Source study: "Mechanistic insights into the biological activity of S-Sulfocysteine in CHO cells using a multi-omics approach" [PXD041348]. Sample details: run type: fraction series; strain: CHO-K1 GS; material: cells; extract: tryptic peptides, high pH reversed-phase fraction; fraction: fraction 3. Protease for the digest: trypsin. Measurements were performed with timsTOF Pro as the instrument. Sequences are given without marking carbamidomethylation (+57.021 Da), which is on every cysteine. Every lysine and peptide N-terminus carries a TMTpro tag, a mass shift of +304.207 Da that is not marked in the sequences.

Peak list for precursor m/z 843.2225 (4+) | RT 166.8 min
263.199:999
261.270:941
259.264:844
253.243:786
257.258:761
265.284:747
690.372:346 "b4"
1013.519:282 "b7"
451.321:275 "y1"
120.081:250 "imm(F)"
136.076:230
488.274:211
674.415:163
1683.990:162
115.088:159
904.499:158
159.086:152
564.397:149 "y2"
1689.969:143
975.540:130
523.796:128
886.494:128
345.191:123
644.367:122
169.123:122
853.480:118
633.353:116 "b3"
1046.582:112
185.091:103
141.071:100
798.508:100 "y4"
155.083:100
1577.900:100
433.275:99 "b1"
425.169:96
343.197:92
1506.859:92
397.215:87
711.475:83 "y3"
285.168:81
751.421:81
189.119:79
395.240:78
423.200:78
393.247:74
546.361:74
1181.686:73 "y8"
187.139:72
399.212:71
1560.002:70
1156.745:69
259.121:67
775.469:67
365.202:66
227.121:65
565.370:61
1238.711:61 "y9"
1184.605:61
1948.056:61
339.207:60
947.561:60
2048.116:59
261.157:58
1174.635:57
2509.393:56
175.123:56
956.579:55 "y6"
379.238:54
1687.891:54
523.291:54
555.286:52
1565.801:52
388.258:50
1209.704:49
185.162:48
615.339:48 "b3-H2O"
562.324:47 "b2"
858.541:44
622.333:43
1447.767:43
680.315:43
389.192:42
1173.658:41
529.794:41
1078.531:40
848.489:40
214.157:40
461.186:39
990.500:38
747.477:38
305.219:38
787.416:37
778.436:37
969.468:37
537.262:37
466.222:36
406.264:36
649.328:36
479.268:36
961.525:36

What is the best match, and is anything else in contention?
QEAGPPEPDLASAPQLLLGPQGTSFLK (firm)

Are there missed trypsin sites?
The peptide contains none.